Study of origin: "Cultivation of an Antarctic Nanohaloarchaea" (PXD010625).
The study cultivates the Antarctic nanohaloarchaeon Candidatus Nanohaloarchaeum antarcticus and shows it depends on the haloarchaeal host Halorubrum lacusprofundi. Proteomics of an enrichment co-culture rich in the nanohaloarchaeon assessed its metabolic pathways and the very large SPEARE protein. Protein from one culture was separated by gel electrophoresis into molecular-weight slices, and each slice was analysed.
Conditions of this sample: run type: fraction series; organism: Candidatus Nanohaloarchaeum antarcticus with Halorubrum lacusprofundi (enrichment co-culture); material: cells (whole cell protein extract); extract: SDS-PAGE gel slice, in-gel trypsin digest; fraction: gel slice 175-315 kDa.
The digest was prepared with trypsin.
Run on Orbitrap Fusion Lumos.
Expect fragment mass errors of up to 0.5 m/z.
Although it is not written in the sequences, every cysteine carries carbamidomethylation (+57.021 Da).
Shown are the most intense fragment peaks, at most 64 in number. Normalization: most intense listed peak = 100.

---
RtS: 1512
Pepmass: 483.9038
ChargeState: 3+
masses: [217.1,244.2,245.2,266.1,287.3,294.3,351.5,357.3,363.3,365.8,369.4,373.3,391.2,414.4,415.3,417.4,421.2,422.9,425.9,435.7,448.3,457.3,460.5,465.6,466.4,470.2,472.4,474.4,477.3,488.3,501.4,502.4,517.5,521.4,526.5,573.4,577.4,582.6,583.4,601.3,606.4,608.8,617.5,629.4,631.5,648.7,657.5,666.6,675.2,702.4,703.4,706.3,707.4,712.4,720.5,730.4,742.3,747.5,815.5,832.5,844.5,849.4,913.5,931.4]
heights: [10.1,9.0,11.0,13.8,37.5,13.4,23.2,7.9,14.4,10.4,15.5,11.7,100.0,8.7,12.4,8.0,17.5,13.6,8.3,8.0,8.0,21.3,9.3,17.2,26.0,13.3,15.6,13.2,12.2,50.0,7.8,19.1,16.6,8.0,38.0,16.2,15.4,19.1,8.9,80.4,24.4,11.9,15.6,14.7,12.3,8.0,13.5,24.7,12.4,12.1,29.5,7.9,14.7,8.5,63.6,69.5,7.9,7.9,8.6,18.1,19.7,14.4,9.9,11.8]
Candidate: TDRDLENSQPFK
Confidence in the match: 0.99
Elemental formula: C61H96N18O23; Calculated mass: 1448.6896 Da; Matched intensity: 48%; Measured neutral mass: 1448.690 Da; Order not shown by the fragments: T1-D2, F11-K12
Matched peaks: 217.1 is b2, 294.3 is y2, 365.8 is b6^2+, 373.3 is b3, 391.2 is y3, 422.9 is b7^2+, 466.4 is b8^2+, 470.2 is b4-18, 488.3 is b4, 501.4 is y4-18, 521.4 is b9-18^2+, 601.3 is b5, 606.4 is y5, 617.5 is y10^2+, 712.4 is b6-18, 720.5 is y6, 730.4 is b6, 844.5 is b7, 849.4 is y7, 913.5 is b8-18, 931.4 is b8